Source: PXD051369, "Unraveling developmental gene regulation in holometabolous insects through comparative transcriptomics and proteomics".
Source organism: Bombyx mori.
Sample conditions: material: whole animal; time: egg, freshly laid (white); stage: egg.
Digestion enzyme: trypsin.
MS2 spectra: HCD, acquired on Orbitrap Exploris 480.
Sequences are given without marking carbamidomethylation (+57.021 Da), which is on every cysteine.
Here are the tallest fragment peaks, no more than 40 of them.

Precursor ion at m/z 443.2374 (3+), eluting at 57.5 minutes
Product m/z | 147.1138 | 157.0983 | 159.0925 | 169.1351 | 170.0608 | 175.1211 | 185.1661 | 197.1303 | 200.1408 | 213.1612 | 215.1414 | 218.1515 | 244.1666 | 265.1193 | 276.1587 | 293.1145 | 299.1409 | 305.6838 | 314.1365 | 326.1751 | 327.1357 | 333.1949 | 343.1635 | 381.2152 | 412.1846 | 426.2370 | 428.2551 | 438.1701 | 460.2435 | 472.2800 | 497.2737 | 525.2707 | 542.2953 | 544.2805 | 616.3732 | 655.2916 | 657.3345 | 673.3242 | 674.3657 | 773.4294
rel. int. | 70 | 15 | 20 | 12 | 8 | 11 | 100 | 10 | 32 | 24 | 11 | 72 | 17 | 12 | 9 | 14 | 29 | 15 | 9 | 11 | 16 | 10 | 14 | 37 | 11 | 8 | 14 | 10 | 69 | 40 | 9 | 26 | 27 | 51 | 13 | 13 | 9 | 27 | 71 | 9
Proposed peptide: AKIDNLEYYAK
Conf.: confident
Monoisotopic mass: 1326.6820 Da | Share of listed intensity explained: 37% | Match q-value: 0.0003 | Observed mass: 1326.690 Da | Order not fixed by the main ion series: A1-K2, I3-D4
Peak assignments: 218.1515 y2 | 147.1138 y1 | 544.2805 y4 | 381.2152 y3 | 200.1408 b2 | 673.3242 y5 | 542.2953 b5 | 525.2707 b5-NH3 | 343.1635 int. IDN | 428.2551 b4